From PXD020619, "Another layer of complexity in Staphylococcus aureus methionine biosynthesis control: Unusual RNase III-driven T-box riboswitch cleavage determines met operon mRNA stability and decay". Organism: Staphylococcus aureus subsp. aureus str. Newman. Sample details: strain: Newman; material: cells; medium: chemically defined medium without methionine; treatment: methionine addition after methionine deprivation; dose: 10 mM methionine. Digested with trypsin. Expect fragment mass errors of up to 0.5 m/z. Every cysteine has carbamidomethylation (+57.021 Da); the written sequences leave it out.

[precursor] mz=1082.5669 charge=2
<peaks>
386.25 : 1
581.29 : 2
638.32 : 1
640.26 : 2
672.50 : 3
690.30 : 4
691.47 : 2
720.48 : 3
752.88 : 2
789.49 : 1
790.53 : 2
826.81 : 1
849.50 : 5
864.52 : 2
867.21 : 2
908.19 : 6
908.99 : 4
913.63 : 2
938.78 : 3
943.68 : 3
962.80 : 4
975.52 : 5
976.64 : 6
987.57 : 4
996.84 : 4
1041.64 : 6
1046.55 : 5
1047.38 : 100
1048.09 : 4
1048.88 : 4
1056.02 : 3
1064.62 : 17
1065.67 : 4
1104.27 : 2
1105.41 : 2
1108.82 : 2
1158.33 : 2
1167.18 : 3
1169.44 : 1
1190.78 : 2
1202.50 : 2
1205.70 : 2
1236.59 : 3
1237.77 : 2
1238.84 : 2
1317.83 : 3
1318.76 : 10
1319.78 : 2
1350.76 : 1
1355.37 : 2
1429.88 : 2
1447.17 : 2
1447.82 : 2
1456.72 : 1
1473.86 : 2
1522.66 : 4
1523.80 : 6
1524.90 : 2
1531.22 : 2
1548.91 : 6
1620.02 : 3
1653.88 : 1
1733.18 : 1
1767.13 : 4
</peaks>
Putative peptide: FNGILATEGAEVLEAK(+8)DWGK(+8) - near certain
Formula: C85[13C]12H150N20[15N]4O31
Calculated monoisotopic mass: 2163.1183 Da
Precursor mass error: +0.4 ppm
Backbone bonds with an ion: 8 of 19
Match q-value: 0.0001
Species: Staphylococcus aureus
Observed mass: 2163.119 Da
Order taken from the database: F1-L5, G9-V12, A15-D17, W18-K20
Interpreted peaks: y6 at 720.48 | y7 at 849.50 | y8 at 962.80 | y12 at 1318.76 | y12+i at 1319.78 | y13 at 1447.82 | y14 at 1548.91 | y15 at 1620.02 | b17 at 1767.13